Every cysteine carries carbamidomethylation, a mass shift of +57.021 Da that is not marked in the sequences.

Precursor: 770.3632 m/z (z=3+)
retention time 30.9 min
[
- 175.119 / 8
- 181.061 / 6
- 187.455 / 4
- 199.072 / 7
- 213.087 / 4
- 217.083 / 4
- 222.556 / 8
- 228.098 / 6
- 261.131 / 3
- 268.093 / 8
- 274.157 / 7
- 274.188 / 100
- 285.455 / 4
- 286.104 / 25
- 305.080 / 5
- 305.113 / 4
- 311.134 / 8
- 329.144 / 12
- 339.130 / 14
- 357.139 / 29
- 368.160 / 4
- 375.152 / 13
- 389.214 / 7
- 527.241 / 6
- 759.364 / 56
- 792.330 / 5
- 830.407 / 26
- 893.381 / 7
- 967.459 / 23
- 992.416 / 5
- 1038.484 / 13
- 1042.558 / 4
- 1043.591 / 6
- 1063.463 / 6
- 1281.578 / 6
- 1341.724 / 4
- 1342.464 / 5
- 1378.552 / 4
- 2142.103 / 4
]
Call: ESSALGLTGPDGGEAHAPSADDVR (prob. 90%)
Formula: C94H149N29O39 | Calculated mass: 2308.0567 Da | Backbone bonds with an ion: 9 of 23 | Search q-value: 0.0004 | Organism: Sordaria macrospora
Labelled peaks:
- y1, 175.119
- b2-H2O, 199.072
- PD internal, 213.087
- b2, 217.083
- y2, 274.188
- b3-H2O, 286.104
- b4-H2O, 357.139
- b4, 375.152
- y3, 389.214
- b6-H2O, 527.241
- y7, 759.364
- y8, 830.407
- y9, 967.459
- y13, 1281.578

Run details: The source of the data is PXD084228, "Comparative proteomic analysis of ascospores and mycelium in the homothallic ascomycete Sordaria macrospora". Sample organism: Sordaria macrospora. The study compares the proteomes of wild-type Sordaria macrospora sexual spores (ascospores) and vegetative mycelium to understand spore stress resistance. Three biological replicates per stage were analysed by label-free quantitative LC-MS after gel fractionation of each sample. Experimental condition: genotype: wild type; medium: SWG medium. Protease for the digest: trypsin. Instrument: Q Exactive HF; fragmentation: HCD.